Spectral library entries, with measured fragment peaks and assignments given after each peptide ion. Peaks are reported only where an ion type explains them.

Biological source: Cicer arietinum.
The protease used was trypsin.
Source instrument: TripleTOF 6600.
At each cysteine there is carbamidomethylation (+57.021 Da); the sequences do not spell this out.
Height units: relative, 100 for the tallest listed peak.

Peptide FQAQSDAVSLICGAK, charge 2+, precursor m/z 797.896
120.081 / 90 F immonium
147.112 / 8 y1
200.102 / 8 internal QA
218.148 / 12 y2
259.105 / 12 b2-NH3
275.169 / 8 y3
276.133 / 100 b2
287.132 / 8 internal AQS
347.174 / 23 b3
402.178 / 19 internal ICGA
435.198 / 46 y4
458.204 / 10 b4-NH3
474.240 / 8 internal SLIC
475.224 / 8 b4
548.286 / 27 y5
661.378 / 23 y6
748.318 / 4 b7
748.406 / 65 y7
847.474 / 31 y8
918.506 / 8 y9
1033.534 / 23 y10
1120.571 / 54 y11
1231.608 / 31 y12-NH3
1302.619 / 8 b12-H2O
1319.676 / 46 y13
Confidence: 99%